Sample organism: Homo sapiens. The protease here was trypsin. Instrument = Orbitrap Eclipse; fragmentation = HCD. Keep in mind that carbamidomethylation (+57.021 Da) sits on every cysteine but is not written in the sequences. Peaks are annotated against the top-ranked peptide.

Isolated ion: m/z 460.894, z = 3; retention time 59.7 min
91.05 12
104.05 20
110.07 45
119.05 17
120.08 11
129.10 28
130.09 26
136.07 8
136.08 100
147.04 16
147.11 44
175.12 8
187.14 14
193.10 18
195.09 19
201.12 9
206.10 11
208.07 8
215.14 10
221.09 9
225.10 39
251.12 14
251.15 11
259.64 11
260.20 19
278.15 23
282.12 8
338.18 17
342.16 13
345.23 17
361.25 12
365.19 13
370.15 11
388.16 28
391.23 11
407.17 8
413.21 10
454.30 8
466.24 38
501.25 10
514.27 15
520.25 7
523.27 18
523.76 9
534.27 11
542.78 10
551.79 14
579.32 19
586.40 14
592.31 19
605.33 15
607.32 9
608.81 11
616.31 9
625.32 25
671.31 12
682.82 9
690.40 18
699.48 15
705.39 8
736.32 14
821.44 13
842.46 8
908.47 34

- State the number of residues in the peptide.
  Residues: 12.

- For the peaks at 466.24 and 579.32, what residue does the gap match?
  The observed gap, 113.08, agrees with the residue mass of leucine or isoleucine (L/I), 113.08.

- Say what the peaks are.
  147.11: y1
278.15: y2
365.19: y3
466.24: y4
579.32: y5
821.44: y7
908.47: y8
523.27: y9++
551.79: y10++
625.32: y11++
129.10: y1-H2O
130.09: y1-NH3
514.27: y9-H2O++
542.78: y10-H2O++
616.31: y11-H2O++
251.12: a2
282.12: int. GHS
342.16: int. FGH
104.05: imm. M
110.07: imm. H
120.08: imm. F

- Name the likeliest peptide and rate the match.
  MFGHSEIITSMK (99%)